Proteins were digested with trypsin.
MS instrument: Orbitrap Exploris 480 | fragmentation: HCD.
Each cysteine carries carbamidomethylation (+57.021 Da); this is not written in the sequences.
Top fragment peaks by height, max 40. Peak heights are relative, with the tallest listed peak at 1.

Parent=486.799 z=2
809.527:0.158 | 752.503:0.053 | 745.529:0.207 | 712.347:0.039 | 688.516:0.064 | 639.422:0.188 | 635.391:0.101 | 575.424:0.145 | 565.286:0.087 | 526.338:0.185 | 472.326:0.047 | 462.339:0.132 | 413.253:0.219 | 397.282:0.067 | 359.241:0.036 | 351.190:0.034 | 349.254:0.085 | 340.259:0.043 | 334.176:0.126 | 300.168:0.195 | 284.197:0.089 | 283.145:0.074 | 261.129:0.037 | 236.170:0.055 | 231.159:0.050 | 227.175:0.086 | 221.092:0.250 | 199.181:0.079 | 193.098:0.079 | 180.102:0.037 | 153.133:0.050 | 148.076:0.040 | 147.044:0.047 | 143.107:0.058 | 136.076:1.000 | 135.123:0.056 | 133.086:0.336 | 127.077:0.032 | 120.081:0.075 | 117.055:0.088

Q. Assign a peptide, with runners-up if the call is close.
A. YGLLILM[Oxidation]K[Label:13C(6)]
How sure: very strong, 99%

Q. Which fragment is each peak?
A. 135.12 = y1-18; 136.08 = imm Y; 153.13 = y1; 193.10 = a2; 199.18 = internal LL-28; 221.09 = b2; 227.18 = internal LL; 236.17 = y2-64; 261.13 = internal LM[Oxidation]; 283.15 = y2-17; 284.20 = internal GLL; 300.17 = y2; 334.18 = b3; 340.26 = internal LLI; 349.25 = y3-64; 397.28 = internal GLLI; 413.25 = y3; 462.34 = y4-64; 526.34 = y4; 575.42 = y5-64; 639.42 = y5; 745.53 = y7-64; 752.50 = y6; 809.53 = y7